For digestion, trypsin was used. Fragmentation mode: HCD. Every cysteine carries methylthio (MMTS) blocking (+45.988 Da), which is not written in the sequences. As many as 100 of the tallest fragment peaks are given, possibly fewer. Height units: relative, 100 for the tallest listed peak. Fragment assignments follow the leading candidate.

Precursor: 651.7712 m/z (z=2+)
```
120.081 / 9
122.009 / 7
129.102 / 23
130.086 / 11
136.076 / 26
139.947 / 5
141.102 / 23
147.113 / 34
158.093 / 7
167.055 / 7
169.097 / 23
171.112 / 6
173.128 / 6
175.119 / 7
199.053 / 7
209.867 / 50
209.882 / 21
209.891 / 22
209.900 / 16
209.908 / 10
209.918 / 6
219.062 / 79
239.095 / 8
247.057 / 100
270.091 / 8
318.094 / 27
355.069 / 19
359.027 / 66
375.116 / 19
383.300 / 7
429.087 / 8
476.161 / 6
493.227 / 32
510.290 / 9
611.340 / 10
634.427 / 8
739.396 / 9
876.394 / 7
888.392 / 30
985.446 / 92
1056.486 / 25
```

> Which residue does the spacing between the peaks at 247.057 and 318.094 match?
Gap 71.037: alanine (A), residue mass 71.037.

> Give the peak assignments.
m/z 147.113: y_1 +K
m/z 510.290: y_4 +TYV
m/z 611.340: y_5 +T
m/z 739.396: y_6 +Q
m/z 888.392: y_7 +C
m/z 985.446: y_8 +P
m/z 493.227: y_8++
m/z 1056.486: y_9 +A
m/z 247.057: b_2 +CP
m/z 318.094: b_3 +A
m/z 129.102: y_1-H2O
m/z 130.086: y_1-NH3
m/z 122.009: a_1
m/z 219.062: a_2
m/z 141.102: internal PA-CO
m/z 169.097: internal PA
m/z 375.116: internal PCQ
m/z 476.161: internal PCQT
m/z 136.076: Imm-Y

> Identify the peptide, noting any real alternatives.
1. CPAPCQTTYVK | secure, 99%

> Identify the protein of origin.
Protein KPLCE (KPLCE, Q5T750, Homo sapiens), residues 91 to 101.

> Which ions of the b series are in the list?
b2 and b3.

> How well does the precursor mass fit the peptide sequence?
Against the calculated m/z of 651.7711, the error is +0.1 ppm.

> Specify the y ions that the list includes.
y1, y4, y5, y6, y7, y8 and y9.